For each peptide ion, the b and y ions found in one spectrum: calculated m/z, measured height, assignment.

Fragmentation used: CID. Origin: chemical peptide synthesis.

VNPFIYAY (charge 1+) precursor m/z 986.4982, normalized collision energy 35
458.240:5.0 = b4+
529.266:3.0 = y4+
571.324:33.0 = b5+
734.387:45.0 = b6+
773.387:60.0 = y6+
805.424:100.0 = b7+
887.430:1.0 = y7+

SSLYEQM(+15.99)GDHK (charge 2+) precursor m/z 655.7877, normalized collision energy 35
284.172:24.0 = y2+
288.155:16.0 = b3+
399.199:4.0 = y3+
451.219:8.0 = b4+
456.220:20.0 = y4+
512.214:64.0 = y8++
568.756:100.0 = y9++
580.261:20.0 = b5+
603.255:40.0 = y5+
612.272:20.0 = y10++
708.320:8.0 = b6+
731.314:36.0 = y6+
855.355:8.0 = b7+
860.357:92.0 = y7+
1023.420:68.0 = y8+
1027.404:28.0 = b9+
1136.504:8.0 = y9+
1164.463:16.0 = b10+

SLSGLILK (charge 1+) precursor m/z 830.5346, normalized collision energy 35
260.197:10.8 = y2+
288.155:2.7 = b3+
345.177:10.8 = b4+
373.281:54.1 = y3+
458.261:83.8 = b5+
486.365:10.8 = y4+
543.386:75.7 = y5+
571.345:100.0 = b6+
630.419:72.9 = y6+
684.429:43.2 = b7+
743.503:5.4 = y7+

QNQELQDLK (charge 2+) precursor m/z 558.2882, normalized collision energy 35
243.109:8.6 = b2+
252.145:2.9 = y4++
260.197:42.8 = y2+
371.167:11.4 = b3+
373.208:2.9 = y6++
375.224:82.9 = y3+
437.237:14.3 = y7++
494.259:17.1 = y8++
500.210:22.9 = b4+
503.282:100.0 = y4+
613.294:11.4 = b5+
616.366:80.0 = y5+
741.353:8.6 = b6+
745.409:62.8 = y6+
856.380:14.3 = b7+
873.468:25.7 = y7+
969.464:8.6 = b8+
987.511:8.6 = y8+

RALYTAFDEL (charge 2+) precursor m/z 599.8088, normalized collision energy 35
261.145:4.0 = y2+
341.230:5.0 = b3+
376.171:10.0 = y3+
412.227:13.0 = b7++
469.740:17.0 = b8++
504.293:17.0 = b4+
523.240:12.0 = y4+
534.261:100.0 = b9++
605.341:4.0 = b5+
676.378:30.0 = b6+
695.325:12.0 = y6+
823.446:43.0 = b7+
858.388:3.0 = y7+
938.473:21.0 = b8+
1067.516:24.0 = b9+

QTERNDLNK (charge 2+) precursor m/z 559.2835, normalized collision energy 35
230.114:6.8 = b2+
258.132:3.4 = b4++
261.156:31.8 = y2+
315.154:2.3 = b5++
359.156:4.5 = b3+
372.667:8.0 = b6++
374.240:98.9 = y3+
380.209:10.2 = y6++
429.209:2.3 = b7++
444.730:5.7 = y7++
486.231:42.0 = b8++
489.267:10.2 = y4+
495.254:18.2 = y8++
515.257:19.3 = b4+
603.310:10.2 = y5+
629.300:6.8 = b5+
744.327:100.0 = b6+
759.411:18.2 = y6+
857.411:44.3 = b7+
888.453:9.1 = y7+
971.454:46.6 = b8+
989.501:15.9 = y8+

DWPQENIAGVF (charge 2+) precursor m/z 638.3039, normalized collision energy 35
265.155:6.2 = y2+
302.114:12.5 = b2+
322.176:15.6 = y3+
393.213:25.0 = y4+
506.297:59.3 = y5+
527.225:18.7 = b4+
620.340:100.0 = y6+
656.267:21.9 = b5+
749.383:37.5 = y7+
770.310:15.6 = b6+
883.394:53.1 = b7+
954.432:37.5 = b8+
974.494:12.5 = y9+
1011.453:75.0 = b9+
1110.521:75.0 = b10+

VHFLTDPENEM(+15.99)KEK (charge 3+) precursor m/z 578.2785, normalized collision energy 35
237.135:12.0 = b2+
384.203:6.0 = b3+
397.689:2.0 = y6++
470.232:1.0 = b8++
497.287:2.0 = b4+
510.737:100.0 = y8++
551.286:2.0 = y4+
618.774:3.0 = y10++
675.316:7.0 = y11++
713.362:29.0 = b6+
748.851:97.0 = y12++
793.861:1.0 = b13++
794.371:4.0 = y6+
817.380:1.0 = y13++
1020.467:4.0 = y8+

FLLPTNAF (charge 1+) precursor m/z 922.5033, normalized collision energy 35
351.166:1.0 = y3+
549.267:100.0 = y5+
662.351:26.0 = y6+
686.387:7.0 = b6+
757.424:32.0 = b7+
775.435:8.0 = y7+

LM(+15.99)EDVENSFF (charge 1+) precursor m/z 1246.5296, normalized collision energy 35
390.169:3.1 = b3+
505.196:12.5 = b4+
604.265:20.8 = b5+
643.272:5.2 = y5+
733.307:31.2 = b6+
742.341:5.2 = y6+
847.350:29.2 = b7+
857.368:1.0 = y7+
934.382:46.9 = b8+
986.410:7.3 = y8+
1081.451:100.0 = b9+
1133.446:1.0 = y9+

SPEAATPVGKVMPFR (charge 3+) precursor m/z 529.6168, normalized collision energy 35
175.119:5.0 = y1+
185.092:10.0 = b2+
275.644:1.0 = y4++
314.135:12.0 = b3+
325.178:8.0 = y5++
385.172:12.0 = b4+
389.226:4.0 = y6++
417.736:6.0 = y7++
419.240:15.0 = y3+
456.209:17.0 = b5+
467.271:4.0 = y8++
469.751:3.0 = b10++
515.797:36.0 = y9++
519.285:3.0 = b11++
550.281:11.0 = y4+
557.257:8.0 = b6+
566.321:17.0 = y10++
584.805:10.0 = b12++
601.839:34.0 = y11++
633.332:1.0 = b13++
637.358:80.0 = y12++
649.349:14.0 = y5+
654.309:6.0 = b7+
701.879:100.0 = y13++
706.866:4.0 = b14++
750.406:3.0 = y14++
753.378:3.0 = b8+
810.399:3.0 = b9+
834.465:2.0 = y7+
938.494:2.0 = b10+
1030.587:1.0 = y9+